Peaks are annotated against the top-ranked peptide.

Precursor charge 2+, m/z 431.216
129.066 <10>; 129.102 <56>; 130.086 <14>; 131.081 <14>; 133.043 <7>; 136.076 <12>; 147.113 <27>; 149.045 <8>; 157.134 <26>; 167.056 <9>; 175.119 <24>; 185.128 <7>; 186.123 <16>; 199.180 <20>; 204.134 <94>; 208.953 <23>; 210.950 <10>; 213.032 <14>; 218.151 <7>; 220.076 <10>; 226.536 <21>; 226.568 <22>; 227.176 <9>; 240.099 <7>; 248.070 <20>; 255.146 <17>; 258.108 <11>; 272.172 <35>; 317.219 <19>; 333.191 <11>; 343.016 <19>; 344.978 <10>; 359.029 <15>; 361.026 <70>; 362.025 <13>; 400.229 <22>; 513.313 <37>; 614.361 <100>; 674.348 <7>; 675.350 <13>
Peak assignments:
133.043,imm. C(cam)
175.119,y1
220.076,a2
248.070,b2
255.146,y2-NH3
272.172,y2
400.229,y3
513.313,y4
614.361,y5
Peptide: SC[+57.0215]TLQPR (confident)
Organism: Fervidobacterium changbaicum | Termini: one end was not made by the enzyme

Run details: Taxonomy: Fervidobacterium changbaicum. Recorded for this sample: strain: CBS-1; genome: CP026721. Protein digestion was performed with trypsin. Instrument used: Orbitrap Exploris 480.